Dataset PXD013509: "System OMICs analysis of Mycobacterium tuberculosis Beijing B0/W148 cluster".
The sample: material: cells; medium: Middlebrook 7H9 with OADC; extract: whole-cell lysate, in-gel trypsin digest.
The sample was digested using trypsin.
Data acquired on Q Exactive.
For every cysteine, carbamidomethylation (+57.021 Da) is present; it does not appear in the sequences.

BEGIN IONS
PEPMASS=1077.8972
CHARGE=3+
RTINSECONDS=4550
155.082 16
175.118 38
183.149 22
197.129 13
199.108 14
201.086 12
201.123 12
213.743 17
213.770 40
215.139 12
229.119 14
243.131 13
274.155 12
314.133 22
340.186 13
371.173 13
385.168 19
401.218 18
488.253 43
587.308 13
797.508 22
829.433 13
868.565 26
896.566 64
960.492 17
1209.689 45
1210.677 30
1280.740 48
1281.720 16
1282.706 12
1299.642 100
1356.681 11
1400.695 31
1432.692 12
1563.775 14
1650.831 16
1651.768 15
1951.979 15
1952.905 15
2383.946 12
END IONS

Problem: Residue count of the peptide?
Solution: Peptide length = 29 residues.

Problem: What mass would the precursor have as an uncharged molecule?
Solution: (m/z − 1.00728) × 3 = 3230.670 Da.

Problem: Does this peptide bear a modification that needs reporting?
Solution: No modifications to list.

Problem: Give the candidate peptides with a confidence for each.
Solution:
1) LRPALFVVPTDAPGFSYTPIEMELVSPER 99%

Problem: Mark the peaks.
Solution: 175.118 = y1; 401.218 = y3; 488.253 = y4; 587.308 = y5; 829.433 = y7; 960.492 = y8; 1299.642 = y11; 1400.695 = y12; 1563.775 = y13; 1650.831 = y14; 1951.979 = y17; 797.508 = b7; 896.566 = b8; 1209.689 = b11; 1280.740 = b12; 155.082 = int PG; 197.129 = int VP; 199.108 = int PT; 314.133 = int PTD; 340.186 = int PIE